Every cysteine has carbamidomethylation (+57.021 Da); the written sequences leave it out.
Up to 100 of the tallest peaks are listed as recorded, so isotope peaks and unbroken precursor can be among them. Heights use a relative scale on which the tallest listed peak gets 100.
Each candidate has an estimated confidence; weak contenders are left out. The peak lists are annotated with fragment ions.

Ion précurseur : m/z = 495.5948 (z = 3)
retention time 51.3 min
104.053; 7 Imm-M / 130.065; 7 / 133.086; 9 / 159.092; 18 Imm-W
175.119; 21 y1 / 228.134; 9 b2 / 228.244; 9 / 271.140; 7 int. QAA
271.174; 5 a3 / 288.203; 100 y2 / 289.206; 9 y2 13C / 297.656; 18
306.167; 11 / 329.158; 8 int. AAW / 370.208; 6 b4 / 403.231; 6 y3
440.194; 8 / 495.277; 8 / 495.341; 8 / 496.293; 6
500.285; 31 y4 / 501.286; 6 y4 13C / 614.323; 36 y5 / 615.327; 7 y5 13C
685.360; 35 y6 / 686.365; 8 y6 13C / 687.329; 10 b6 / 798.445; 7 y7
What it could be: {"VQAAWMLANPDLR": "very strong"}
Mods: none | Molecular formula: C66H105N19O18S | Theoretical neutral mass: 1483.7606 Da | Precursor error: +1.3 ppm | Explained intensity: 80% | Bonds covered: 9 of 12 | Source protein: Lysophospholipase L2 (CCNA_01808, A0A0H3C897) | Protein positions: 241-253 | Precursor neutral mass: 1483.763 Da

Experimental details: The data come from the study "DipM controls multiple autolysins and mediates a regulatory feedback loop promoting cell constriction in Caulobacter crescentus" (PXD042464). Derived from Caulobacter vibrioides. Sample conditions: strain: NA1000 derivative; material: cells; extract: anti-FLAG co-immunoprecipitation after formaldehyde crosslinking. Proteins were subjected to digestion with trypsin. MS instrument: Q Exactive Plus | fragmentation: HCD.